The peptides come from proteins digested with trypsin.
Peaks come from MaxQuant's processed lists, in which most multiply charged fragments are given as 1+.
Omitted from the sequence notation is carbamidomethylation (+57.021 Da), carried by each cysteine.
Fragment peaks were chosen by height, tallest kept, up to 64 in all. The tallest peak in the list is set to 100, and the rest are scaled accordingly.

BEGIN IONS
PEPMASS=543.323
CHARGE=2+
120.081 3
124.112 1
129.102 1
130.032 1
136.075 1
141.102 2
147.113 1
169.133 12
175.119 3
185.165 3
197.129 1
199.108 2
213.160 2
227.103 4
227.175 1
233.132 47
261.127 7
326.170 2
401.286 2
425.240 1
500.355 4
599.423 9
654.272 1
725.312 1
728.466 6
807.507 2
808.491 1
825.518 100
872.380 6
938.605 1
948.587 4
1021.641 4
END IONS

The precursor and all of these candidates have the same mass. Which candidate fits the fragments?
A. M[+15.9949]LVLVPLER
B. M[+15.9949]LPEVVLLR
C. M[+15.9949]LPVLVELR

It is B, M[+15.9949]LPEVVLLR. b and y ions matched: 4 for A, 8 for B and 5 for C.

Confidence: 99%
Marked peaks: 175.119 [y1]; 185.165 [VL-CO internal]; 197.129 [b2-CH4SO]; 199.108 [PE-CO internal]; 213.160 [VL internal]; 227.103 [PE internal]; 227.175 [LL internal]; 233.132 [a2]; 261.127 [b2]; 326.170 [PEV internal]; 401.286 [y3]; 425.240 [PEVV internal]; 500.355 [y4]; 599.423 [y5]; 728.466 [y6]; 807.507 [y7-H2O]; 808.491 [y7-NH3]; 825.518 [y7]; 938.605 [y8]